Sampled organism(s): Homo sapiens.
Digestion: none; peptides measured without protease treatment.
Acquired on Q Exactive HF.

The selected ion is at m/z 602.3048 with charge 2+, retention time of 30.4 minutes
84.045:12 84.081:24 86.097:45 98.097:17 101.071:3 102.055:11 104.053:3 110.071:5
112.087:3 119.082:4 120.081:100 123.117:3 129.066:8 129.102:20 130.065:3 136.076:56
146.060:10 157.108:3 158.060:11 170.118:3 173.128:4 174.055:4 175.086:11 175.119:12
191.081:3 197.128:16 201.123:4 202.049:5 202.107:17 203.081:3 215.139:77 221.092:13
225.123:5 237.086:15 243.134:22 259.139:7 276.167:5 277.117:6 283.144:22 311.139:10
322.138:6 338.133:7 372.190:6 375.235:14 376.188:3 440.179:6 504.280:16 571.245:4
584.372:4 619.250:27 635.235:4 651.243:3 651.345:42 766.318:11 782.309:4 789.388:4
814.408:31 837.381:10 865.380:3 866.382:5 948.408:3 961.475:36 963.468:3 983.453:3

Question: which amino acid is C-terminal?
That is arginine (R).

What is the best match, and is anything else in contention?
- EIFYFEVTR [0.99]

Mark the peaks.
175.119 (y1), 276.167 (y2), 375.235 (y3), 504.280 (y4), 651.345 (y5), 814.408 (y6), 961.475 (y7), 243.134 (b2), 157.108 (y1-H2O), 259.139 (y2-NH3), 225.123 (b2-H2O), 372.190 (b3-H2O), 102.055 (a1), 215.139 (a2), 173.128 (internal VT-CO), 201.123 (internal VT), 277.117 (internal FE), 283.144 (internal FY-CO), 311.139 (internal FY), 376.188 (internal FEV), 440.179 (internal YFE), 84.045 (imm E-H2O), 86.097 (imm L/I), 112.087 (imm R-NH3), 120.081 (imm F), 136.076 (imm Y)

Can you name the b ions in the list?
b2.

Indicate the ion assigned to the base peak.
m/z 120.081: imm F, the immonium ion of phenylalanine.

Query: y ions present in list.
y1, y2, y3, y4, y5, y6 and y7.

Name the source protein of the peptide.
Ras GTPase-activating protein 2 (RASA2, Q15283), residues 223 to 231.